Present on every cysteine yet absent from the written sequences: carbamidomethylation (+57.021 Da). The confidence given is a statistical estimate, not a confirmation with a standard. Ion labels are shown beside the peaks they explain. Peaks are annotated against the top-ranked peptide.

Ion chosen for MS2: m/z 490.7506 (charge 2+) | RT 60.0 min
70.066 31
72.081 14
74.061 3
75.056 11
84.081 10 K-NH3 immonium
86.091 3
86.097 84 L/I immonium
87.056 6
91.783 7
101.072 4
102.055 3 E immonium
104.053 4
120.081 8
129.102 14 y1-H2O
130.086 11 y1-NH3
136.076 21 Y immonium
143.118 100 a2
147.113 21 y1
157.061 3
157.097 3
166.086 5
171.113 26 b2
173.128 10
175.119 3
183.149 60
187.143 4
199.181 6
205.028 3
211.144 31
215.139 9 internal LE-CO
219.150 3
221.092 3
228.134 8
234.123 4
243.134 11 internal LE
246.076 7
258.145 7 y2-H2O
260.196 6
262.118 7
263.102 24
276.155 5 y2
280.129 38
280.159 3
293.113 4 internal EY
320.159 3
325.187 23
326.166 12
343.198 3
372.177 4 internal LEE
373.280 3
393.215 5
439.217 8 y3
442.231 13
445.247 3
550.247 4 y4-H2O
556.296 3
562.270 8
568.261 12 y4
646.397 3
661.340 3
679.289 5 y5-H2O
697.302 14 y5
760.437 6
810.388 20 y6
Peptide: GILEEYEK, probability 99%
Modified residues: none
Theoretical neutral mass: 979.4862 Da
Precursor error: +0.4 ppm
Share of listed intensity explained: 49%
Bonds covered: 6 of 7
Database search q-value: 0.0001
Protein: Regulator of G-protein signaling 9 (Rgs9, O54828)
Taxon: Mus musculus
Observed mass: 979.487 Da

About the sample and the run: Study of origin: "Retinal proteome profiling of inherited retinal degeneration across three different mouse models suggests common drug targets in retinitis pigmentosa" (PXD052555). Origin (species): Mus musculus. Enzyme: trypsin. Instrument: Q Exactive; fragmentation: HCD.